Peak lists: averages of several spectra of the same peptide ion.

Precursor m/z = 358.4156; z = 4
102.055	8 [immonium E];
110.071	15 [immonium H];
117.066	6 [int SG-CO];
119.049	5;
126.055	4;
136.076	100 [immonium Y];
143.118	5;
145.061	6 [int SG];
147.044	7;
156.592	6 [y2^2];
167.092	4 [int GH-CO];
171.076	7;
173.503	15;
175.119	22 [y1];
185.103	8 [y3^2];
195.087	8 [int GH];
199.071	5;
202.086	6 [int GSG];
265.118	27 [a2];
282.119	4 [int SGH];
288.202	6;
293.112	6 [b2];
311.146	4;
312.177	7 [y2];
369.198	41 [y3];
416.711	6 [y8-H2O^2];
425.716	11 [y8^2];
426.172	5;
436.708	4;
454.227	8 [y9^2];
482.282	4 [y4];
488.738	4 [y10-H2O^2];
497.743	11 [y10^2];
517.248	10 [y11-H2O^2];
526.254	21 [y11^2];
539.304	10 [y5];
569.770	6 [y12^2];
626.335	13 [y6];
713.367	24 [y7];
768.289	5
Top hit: YESGSGHSSGLGHR (confidence 99%)
Mods: none | Monoisotopic mass: 1429.6335 Da | Explained intensity: 85% | Cleavages seen: 12 of 13 | Species: Homo sapiens

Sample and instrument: Species sampled: Homo sapiens. Precursor fragmentation: HCD.